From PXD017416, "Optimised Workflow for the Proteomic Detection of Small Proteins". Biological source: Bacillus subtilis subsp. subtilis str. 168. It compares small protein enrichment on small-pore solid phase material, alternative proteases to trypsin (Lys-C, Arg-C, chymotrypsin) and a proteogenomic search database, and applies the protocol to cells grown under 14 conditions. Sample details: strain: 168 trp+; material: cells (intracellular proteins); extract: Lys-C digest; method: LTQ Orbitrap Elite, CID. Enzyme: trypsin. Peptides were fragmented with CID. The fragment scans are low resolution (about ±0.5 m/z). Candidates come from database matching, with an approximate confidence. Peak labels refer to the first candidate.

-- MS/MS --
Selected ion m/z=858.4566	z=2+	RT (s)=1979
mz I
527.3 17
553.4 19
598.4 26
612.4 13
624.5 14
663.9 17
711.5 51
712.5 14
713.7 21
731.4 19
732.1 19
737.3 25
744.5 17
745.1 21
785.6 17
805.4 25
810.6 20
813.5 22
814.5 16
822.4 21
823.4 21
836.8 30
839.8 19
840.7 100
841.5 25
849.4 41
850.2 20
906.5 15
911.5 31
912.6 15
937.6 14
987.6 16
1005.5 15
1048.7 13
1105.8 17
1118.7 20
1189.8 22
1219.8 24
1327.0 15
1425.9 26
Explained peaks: 711.5 = y7, 849.4 = prec-H2O²⁺, 911.5 = y9, 1425.9 = b13, 598.4 = y6, 805.4 = b7, 1219.8 = y12, 1189.8 = b11, 1118.7 = b10, 810.6 = y8, 731.4 = y14²⁺, 553.4 = y11²⁺, 785.6 = b15²⁺, 527.3 = y5, 1105.8 = y11, 987.6 = b9-H2O, 1327.0 = b12, 906.5 = b8, 912.6 = y9 13C, 1005.5 = b9, 712.5 = y7 13C, 1048.7 = y10
Potential peptides:
#1 (+26)-VELENGHTVLAHVSGK, 85%
Matched intensity: 52%
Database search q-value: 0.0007
Species: Bacillus subtilis